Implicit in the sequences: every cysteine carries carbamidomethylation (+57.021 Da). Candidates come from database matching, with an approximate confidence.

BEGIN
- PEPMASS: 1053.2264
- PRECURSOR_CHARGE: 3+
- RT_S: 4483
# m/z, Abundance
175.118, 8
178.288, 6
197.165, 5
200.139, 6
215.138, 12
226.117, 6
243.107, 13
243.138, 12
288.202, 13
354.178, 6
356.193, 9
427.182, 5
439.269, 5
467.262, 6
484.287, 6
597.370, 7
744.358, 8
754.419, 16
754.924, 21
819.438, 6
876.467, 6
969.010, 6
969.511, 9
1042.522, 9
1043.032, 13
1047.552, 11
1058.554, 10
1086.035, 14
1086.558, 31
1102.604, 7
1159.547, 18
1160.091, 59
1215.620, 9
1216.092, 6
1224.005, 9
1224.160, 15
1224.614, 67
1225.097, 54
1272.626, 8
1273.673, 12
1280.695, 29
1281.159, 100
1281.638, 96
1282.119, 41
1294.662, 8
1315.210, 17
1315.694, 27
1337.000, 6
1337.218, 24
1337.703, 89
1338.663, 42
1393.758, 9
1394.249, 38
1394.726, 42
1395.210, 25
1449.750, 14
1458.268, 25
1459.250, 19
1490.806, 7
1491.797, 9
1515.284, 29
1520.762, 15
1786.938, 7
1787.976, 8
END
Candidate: KNQLLLEFSFWNEPVPRPGPN(deam)IYELR
Certainty: leaning, 70%
Also possible: KNQLLLEFSFWN(deam)EPVPRPGPNIYELR - doubtful, 10%
The site of the modification is ambiguous.
Precursor neutral mass: 3156.657 Da
Peak identities (best match):
ion	m/z
y1	175.118
y2	288.202
y13^2	754.924
y14^2	819.438
y15^2	876.467
y16^2	969.511
y17^2	1043.032
y18^2	1086.558
y19^2	1160.091
y20^2	1224.614
y21^2	1281.159
y22^2	1337.703
y23^2	1394.249
y24^2	1458.268
y25^2	1515.284
b4	484.287
b5	597.370
b12	1520.762
y9-NH3	1042.522
y12-H2O	1393.758
y12-NH3	1394.726
y13-H2O	1490.806
y13-NH3	1491.797
y20-H2O^2	1215.620
y20-NH3^2	1216.092
y21-NH3^2	1272.626
y24-NH3^2	1449.750
b2-NH3	226.117
b3-NH3	354.178
b4-NH3	467.262
b21-H2O^2	1224.160
b22-H2O^2	1280.695
precursor-NH3^3	1047.552
int. LE-CO	215.138
int. LE	243.138
int. NQL	356.193

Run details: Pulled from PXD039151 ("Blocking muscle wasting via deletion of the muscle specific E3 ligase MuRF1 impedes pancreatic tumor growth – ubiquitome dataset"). Sampled organism(s): Mus musculus. Recorded for this sample: material: tibialis anterior muscle (pooled); extract: diGly (K-ε-GG) ubiquitin remnant peptide enrichment. Protein digestion was performed with trypsin. These are HCD spectra acquired on Orbitrap Fusion Lumos.